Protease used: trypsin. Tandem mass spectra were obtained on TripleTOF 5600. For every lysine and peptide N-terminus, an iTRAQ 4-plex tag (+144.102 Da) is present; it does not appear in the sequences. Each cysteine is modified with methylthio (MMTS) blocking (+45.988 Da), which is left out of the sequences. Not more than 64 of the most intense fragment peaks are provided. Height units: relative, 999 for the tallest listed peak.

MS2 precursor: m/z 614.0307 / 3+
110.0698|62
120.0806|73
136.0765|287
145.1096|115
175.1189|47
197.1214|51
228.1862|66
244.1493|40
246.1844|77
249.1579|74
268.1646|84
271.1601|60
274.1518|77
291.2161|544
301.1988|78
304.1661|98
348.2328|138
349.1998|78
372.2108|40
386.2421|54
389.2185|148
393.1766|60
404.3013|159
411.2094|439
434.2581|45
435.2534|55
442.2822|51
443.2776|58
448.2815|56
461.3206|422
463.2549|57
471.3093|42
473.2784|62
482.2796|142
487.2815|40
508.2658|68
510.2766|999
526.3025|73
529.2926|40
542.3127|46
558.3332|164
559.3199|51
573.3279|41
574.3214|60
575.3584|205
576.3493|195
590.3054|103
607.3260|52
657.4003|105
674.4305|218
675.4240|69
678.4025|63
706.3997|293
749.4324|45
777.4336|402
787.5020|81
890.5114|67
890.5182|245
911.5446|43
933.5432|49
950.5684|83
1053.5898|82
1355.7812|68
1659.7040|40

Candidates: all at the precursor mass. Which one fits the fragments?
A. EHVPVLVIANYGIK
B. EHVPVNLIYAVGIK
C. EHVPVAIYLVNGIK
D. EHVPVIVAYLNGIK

Chosen: C (EHVPVAIYLVNGIK).

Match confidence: confident
Annotation: imm(H) at 110.0698, imm(Y) at 136.0765, tag ion at 145.1096, internal-PVA at 268.1646, b1 at 274.1518, y1 at 291.2161, b4^2 at 304.1661, b6^2 at 389.2185, y2 at 404.3013, b2 at 411.2094, y3 at 461.3206, a3 at 482.2796, b3 at 510.2766, y4-NH3 at 558.3332, y4 at 575.3584, b4 at 607.3260, y5-NH3 at 657.4003, y5 at 674.4305, a5 at 678.4025, b5 at 706.3997, b6 at 777.4336, y6 at 787.5020, b7 at 890.5182, y7-NH3 at 933.5432, y7 at 950.5684, b8 at 1053.5898